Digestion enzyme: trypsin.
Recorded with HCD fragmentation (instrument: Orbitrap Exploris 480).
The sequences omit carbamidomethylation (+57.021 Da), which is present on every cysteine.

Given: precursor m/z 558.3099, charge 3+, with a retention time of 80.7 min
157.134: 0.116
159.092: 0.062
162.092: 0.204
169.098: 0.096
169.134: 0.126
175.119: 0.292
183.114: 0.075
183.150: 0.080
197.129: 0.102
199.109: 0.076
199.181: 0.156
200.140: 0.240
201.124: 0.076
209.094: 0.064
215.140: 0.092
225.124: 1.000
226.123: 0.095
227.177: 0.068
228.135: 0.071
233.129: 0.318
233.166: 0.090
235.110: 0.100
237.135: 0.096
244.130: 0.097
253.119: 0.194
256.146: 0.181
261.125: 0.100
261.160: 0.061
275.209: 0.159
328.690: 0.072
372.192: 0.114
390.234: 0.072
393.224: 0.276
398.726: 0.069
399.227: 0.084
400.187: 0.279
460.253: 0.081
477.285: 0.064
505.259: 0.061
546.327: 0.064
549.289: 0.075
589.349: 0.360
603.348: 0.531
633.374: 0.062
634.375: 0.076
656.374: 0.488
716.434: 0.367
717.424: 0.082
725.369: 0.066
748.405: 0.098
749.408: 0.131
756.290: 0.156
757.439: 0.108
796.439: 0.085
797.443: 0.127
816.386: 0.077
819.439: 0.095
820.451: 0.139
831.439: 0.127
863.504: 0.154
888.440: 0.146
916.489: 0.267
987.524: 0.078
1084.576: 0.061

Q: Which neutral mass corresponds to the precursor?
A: 1671.908 Da = 3 × (m/z − 1.00728).

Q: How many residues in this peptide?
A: 16 residues in total.

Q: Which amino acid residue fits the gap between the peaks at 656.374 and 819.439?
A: The residue matching the gap of 163.065 is tyrosine (Y), residue mass 163.063.

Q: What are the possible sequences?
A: HVGVPVPAPYPVAVDR
ID confidence: near certain

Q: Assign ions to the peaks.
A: y6 at 656.37, b6 at 589.35, y1 at 175.12, b4 at 393.22, y8 at 916.49, y3-NH3 at 372.19, b8 at 757.44, b2 at 237.14, y7 at 819.44, y4 at 460.25, y9 at 987.52, y6(2+) at 328.69, y10 at 1084.58

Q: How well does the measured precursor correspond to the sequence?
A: The error is -1.1 ppm, given a calculated m/z of 558.3105.

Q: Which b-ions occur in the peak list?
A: b2, b4, b6 and b8.

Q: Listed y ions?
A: y1, y4, y6, y7, y8, y9 and y10.

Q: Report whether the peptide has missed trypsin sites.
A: No site was missed.